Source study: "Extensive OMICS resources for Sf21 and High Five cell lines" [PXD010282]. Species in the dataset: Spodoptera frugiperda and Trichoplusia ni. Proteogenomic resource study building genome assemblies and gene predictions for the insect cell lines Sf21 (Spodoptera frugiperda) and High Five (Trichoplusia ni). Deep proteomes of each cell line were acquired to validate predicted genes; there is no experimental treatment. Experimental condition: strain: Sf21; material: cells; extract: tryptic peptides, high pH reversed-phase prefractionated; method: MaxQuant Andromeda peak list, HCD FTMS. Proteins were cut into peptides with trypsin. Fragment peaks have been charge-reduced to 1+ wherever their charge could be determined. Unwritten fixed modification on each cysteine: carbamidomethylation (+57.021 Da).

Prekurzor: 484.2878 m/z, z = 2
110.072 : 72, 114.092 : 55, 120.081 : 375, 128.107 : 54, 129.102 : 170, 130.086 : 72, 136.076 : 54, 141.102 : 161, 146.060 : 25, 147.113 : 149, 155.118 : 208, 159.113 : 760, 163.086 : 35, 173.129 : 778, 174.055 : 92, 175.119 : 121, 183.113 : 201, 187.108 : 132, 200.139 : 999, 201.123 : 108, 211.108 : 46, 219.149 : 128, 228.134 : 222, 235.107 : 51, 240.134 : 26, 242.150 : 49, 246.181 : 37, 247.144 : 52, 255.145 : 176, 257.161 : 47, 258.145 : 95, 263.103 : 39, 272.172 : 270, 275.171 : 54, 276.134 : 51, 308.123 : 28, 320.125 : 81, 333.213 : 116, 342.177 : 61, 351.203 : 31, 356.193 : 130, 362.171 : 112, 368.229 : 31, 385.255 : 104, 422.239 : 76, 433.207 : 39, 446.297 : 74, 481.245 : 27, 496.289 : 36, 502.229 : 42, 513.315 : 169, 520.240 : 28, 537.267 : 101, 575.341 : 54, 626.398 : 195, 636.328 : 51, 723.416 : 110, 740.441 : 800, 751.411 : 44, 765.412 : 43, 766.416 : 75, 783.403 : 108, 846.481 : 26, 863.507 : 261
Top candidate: NINLQIPR - 99%
Formula: C42H74N14O12; Precursor mass error: -0.0 ppm; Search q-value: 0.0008; Stretches of unproven order: N1-I2
Ions assigned: y1 175.119; a2 200.139; b2-NH3 211.108; b2 228.134; y2-NH3 255.145; y4++ 257.161; y2 272.172; b3 342.177; NLQ internal 356.193; y3-NH3 368.229; y3 385.255; y4-NH3 496.289; y4 513.315; y5 626.398; y6-NH3 723.416; y6 740.441